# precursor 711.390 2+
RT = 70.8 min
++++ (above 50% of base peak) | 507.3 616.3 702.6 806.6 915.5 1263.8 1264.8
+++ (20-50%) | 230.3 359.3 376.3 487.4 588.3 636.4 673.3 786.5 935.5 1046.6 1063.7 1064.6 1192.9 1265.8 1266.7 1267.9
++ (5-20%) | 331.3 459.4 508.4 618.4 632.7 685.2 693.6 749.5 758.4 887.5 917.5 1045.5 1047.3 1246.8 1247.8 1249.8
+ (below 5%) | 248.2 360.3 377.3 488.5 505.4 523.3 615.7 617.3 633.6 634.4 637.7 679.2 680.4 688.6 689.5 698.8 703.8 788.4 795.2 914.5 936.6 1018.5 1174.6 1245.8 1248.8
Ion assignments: 376.3 is y1, 507.3 is y2, 636.4 is y3, 749.5 is y4, 806.6 is y5, 935.5 is y6, 1063.7 is y7, 359.3 is b1, 487.4 is b2, 616.3 is b3, 673.3 is b4, 786.5 is b5, 915.5 is b6, 1046.6 is b7, 618.4 is y3-H2O, 917.5 is y6-H2O, 1045.5 is y7-H2O, 331.3 is a1, 588.3 is a3, 758.4 is a5, 887.5 is a6, 702.6 is prec-H2O(2+), 360.3 is b1 M+1, 377.3 is y1 M+1, 488.5 is b2 M+1, 508.4 is y2 M+1, 617.3 is b3 M+1, 936.6 is y6 M+1, 1064.6 is y7 M+1
Sequence: [TMT6plex]-EQEGLEMK[TMT6plex], probability 99%
Theoretical neutral mass: 1420.7638 Da | Intensity explained: 65% | Cleavages seen: 7 of 7 | From protein: C2 domain-containing protein (PAPYR_7348, A0ABQ8UD42) | Protein positions: 200-207 | Protein's organism: Paratrimastix pyriformis | Stretches of unproven order: none

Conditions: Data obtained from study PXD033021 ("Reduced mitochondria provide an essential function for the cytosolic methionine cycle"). The sample derives from Paratrimastix pyriformis. Recorded for this sample: material: cells; tmt channels: differential centrifugation subcellular fractions (LOPIT). Cleaved with trypsin. Fragment spectra were generated by CID and measured on Orbitrap Fusion. Fragment tolerance: 0.5 m/z.